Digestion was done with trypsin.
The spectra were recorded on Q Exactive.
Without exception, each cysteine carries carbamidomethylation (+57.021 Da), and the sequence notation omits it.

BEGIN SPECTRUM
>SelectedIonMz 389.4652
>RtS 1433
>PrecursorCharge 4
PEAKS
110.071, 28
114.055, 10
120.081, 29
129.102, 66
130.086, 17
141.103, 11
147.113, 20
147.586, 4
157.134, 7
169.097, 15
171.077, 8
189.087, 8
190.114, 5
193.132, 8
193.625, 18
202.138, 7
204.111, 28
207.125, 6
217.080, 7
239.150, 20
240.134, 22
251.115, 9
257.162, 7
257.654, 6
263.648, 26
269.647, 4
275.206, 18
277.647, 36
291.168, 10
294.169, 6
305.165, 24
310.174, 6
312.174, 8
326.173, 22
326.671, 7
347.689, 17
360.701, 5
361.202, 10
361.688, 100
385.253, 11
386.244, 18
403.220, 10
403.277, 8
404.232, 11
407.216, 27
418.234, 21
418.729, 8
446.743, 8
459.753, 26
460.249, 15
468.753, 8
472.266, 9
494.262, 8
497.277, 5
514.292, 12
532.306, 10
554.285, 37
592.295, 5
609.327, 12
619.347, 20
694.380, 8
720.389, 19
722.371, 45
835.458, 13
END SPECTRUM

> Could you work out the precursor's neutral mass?
Take the m/z, subtract 1.00728, multiply what remains by 4, and you get 1553.832 Da.

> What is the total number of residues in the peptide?
Residues: 13.

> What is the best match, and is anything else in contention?
(ac)-AHRFPALTSEQKK (near certain, 99%)

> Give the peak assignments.
immonium H at 110.071 | b(1) at 114.055 | immonium F at 120.081 | y(1)-H2O at 129.102 | y(1)-NH3 at 130.086 | internal PA-CO at 141.103 | y(1) at 147.113 | internal PA at 169.097 | internal TS-H2O at 171.077 | internal TS at 189.087 | y(3)-NH3(2+) at 193.625 | y(3)(2+) at 202.138 | b(3)(2+) at 204.111 | internal SE at 217.080 | b(2) at 251.115 | internal QK at 257.162 | y(4)-H2O(2+) at 257.654 | y(2) at 275.206 | b(4)(2+) at 277.647 | internal HR at 294.169 | y(5)(2+) at 310.174 | b(5)(2+) at 326.173 | y(6)(2+) at 360.701 | y(12)(4+) at 361.202 | b(6)(2+) at 361.688 | y(3)-NH3 at 386.244 | b(3) at 407.216 | b(7)(2+) at 418.234 | b(8)-H2O(2+) at 459.753 | b(8)-NH3(2+) at 460.249 | b(8)(2+) at 468.753 | internal RFPA at 472.266 | y(4)-H2O at 514.292 | y(4) at 532.306 | b(4) at 554.285 | y(5) at 619.347 | a(6) at 694.380 | y(6) at 720.389 | b(6) at 722.371 | b(7) at 835.458